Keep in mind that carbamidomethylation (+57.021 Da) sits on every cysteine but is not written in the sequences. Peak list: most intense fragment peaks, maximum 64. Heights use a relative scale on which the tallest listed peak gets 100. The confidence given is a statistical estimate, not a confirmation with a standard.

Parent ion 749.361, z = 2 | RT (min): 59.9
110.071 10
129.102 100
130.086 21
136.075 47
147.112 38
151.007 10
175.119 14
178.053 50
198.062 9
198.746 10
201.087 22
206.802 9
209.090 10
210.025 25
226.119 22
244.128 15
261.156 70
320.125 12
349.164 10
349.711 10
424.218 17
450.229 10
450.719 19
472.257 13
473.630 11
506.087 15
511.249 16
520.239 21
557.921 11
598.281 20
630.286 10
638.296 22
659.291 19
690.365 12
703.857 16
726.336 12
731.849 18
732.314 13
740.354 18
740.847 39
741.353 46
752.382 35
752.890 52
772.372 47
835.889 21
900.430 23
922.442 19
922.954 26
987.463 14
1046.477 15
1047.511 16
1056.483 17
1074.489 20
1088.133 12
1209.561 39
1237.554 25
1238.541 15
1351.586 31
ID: NCRDLLQSSYNK - very strong
Calculated mass: 1496.7042 Da | Intensity explained: 54% | Bond coverage: 7 of 11 | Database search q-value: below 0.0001 | Protein: Small ribosomal subunit protein mS29 (DAP3, P51398) | Order not shown by the fragments: N1-L5
Labelled peaks:
- 129.10: y1-18
- 130.09: y1-17
- 136.08: immonium Y
- 147.11: y1
- 244.13: y2-17
- 261.16: y2
- 424.22: y3
- 450.72: b7(2+)
- 511.25: y4
- 598.28: y5
- 659.29: b5
- 726.34: y6
- 740.35: precursor-18(2+)
- 740.85: precursor-17(2+)
- 741.35: precursor-17(2+) M+1
- 772.37: b6
- 900.43: b7
- 987.46: b8
- 1056.48: b9-18
- 1074.49: b9
- 1209.56: a10
- 1237.55: b10
- 1351.59: b11

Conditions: The study's record names Homo sapiens and Mus musculus. Digest: trypsin. The spectra were recorded on Q Exactive.